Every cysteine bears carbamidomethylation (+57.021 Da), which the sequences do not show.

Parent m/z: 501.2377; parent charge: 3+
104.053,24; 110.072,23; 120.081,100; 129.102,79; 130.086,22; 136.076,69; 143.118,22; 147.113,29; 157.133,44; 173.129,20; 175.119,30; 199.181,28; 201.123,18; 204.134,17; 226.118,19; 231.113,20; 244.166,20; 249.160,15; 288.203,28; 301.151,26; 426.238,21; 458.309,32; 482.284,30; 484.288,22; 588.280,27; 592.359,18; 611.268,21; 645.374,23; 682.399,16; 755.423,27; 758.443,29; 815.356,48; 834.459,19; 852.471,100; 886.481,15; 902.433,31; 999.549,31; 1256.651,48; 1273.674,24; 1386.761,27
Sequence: MDKNVVGFDYEGK, 0.90
Molecular formula: C66H100N16O22S | Calculated monoisotopic mass: 1500.6919 Da | Error: -0.4 ppm | Intensity explained: 34% | Cleavages seen: 5 of 12 | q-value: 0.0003 | Species: Nematostella vectensis
Assigned peaks: 104.053: imm(M), 120.081: imm(F), 129.102: y1-H2O, 130.086: y1-NH3, 136.076: imm(Y), 147.113: y1, 204.134: y2, 588.280: b5, 611.268: y5, 815.356: y7

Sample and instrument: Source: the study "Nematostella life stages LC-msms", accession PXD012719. Taxonomy: Nematostella vectensis. Cleavage enzyme: trypsin. Instrument: Q Exactive. Fragment peaks have been charge-reduced to 1+ wherever their charge could be determined.